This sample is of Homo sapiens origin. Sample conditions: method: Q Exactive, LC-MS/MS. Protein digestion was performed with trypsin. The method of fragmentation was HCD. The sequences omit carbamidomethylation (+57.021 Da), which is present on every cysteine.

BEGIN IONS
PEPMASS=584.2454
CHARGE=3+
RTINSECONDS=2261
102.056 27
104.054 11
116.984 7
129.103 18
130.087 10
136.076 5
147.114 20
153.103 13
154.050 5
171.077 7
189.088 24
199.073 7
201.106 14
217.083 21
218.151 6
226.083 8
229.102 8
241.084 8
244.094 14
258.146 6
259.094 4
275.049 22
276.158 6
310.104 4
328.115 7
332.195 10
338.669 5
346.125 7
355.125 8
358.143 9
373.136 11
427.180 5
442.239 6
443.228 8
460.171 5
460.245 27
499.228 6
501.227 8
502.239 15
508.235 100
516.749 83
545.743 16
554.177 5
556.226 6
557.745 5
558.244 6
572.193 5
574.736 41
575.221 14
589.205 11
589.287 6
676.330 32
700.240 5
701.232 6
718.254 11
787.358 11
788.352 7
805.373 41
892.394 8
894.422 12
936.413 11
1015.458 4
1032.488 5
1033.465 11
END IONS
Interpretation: SEENEEPMETDQNAK
Conf.: almost certain
Calculated mass: 1749.6999 Da
Explained intensity: 60%
Bonds covered: 11 of 14
Protein: Heat shock 70 kDa protein 4 (HSPA4, P34932)
Residues: 503-517
Peak labels: 102.056 immonium E, 104.054 immonium M, 129.103 y1-H2O, 130.087 y1-NH3, 147.114 y1, 189.088 a2, 199.073 b2-H2O, 201.106 PM-CO internal, 217.083 b2, 218.151 y2, 226.083 EN-H2O internal, 229.102 PM internal, 241.084 EE-H2O internal, 244.094 EN internal, 259.094 EE internal, 328.115 b3-H2O, 332.195 y3, 338.669 y6(2+), 346.125 b3, 355.125 EEN-H2O internal, 358.143 EPM internal, 373.136 EEN internal, 443.228 y4-NH3, 460.171 b4, 508.235 y9-H2O(2+), 572.193 b5-NH3, 589.205 b5, 676.330 y6, 700.240 b6-H2O, 701.232 b6-NH3, 718.254 b6, 787.358 y7-H2O, 788.352 y7-NH3, 805.373 y7, 936.413 y8, 1015.458 y9-H2O, 1033.465 y9